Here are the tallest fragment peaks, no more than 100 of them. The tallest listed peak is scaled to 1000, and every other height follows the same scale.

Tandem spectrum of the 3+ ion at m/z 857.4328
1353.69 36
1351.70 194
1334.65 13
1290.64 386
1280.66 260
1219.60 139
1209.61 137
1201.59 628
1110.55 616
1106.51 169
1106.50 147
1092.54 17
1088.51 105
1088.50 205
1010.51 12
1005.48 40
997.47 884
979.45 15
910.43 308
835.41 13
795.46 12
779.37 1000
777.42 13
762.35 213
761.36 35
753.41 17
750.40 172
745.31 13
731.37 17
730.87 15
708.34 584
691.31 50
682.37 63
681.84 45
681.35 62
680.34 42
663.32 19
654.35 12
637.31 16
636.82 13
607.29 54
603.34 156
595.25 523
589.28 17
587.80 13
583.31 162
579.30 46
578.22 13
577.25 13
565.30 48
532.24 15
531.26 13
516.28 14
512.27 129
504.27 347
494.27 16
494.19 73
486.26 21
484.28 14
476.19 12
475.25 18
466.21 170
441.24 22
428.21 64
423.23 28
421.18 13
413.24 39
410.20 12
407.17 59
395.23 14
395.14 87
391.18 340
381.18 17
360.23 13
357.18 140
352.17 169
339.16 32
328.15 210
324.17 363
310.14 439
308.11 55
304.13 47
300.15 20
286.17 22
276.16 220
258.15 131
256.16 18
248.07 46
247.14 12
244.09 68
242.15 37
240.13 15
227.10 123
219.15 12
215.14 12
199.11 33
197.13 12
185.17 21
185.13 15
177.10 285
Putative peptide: (cam)-FFNELAPETIAAVLSC(cam)FVLDEK [0.65]
Observed mass: 2569.277 Da
Assignments:
ion	m/z
a1	177.10
int. LA	185.13
int. TI-H2O	197.13
int. PE-CO	199.11
int. TI	215.14
int. PE	227.10
int. AAV	242.15
int. NE	244.09
int. SC(cam)	248.07
int. IAA	256.16
y2-H2O	258.15
y2	276.16
int. TIA	286.17
int. C(cam)F	308.11
int. PET-H2O	310.14
a2	324.17
int. PET	328.15
int. NEL-H2O	339.16
b2	352.17
int. NEL	357.18
int. FVL	360.23
y3	391.18
int. SC(cam)F	395.14
int. C(cam)FV	407.17
int. NELA	428.21
int. PETI	441.24
b3	466.21
int. FVLD	475.25
y4-H2O	486.26
y4	504.27
int. PETIA	512.27
b4-H2O	577.25
b4-NH3	578.22
int. PETIAA	583.31
b4	595.25
y5	603.34
a5	680.34
b5-NH3	691.31
b5	708.34
y6	750.40
b6-H2O	761.36
b6-NH3	762.35
b6	779.37
y7	910.43
y8-H2O	979.45
y8	997.47
b8	1005.48
b9-H2O	1088.50
y9-H2O	1092.54
b9	1106.51
y9	1110.55
b10-H2O	1201.59
y10	1209.61
b10	1219.60
y11	1280.66
b11	1290.64
y12	1351.70

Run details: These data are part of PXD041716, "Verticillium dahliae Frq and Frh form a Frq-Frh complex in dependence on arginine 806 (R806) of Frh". Origin (species): Verticillium dahliae JR2. Conditions of this sample: strain: JR2; material: mycelium; medium: simulated xylem medium; time: 2 days; extract: GFP pull-down eluate. Peptides were produced with trypsin as the protease. The instrument in this experiment was Q Exactive HF. Fragments with a clear isotope pattern were recalculated as singly charged ions.